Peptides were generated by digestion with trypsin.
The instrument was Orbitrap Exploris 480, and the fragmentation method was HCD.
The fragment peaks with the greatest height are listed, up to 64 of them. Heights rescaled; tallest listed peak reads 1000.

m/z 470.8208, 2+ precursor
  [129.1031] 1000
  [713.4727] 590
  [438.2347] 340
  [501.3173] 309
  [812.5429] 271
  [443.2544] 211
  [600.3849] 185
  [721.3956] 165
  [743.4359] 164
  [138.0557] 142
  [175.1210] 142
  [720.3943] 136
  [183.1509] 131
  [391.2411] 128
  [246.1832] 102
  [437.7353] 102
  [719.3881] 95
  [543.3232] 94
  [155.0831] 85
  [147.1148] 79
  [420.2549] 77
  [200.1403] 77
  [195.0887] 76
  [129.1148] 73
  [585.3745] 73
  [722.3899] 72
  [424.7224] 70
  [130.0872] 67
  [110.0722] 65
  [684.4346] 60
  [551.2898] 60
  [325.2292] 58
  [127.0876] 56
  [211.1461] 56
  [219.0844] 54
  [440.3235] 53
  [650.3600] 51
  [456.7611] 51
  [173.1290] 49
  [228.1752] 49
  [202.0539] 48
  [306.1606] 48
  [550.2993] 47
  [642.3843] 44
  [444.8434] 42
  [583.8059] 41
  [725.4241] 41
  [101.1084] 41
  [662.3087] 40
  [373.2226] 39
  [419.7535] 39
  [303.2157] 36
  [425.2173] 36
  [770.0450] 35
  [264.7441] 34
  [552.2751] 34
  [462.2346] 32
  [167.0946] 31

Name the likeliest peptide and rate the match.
{"KVLVPTRK": 0.99}

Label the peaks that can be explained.
101.11,a1
129.10,y1-H2O
129.11,immonium R
130.09,y1-NH3
147.11,y1
211.15,b2-NH3
228.18,b2
303.22,y2
440.32,b4
501.32,y4
600.38,y5
713.47,y6
812.54,y7

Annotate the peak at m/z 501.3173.
The ion y4 accounts for m/z 501.3173: the last 4 residues (PTRK), charge 1+.

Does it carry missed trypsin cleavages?
n = 2; after K1 and R7.

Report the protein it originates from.
4Fe-4S ferredoxin-type, iron-sulphur binding domain protein (DEACI_4124, A0A8S0X1U4), residues 22 to 29.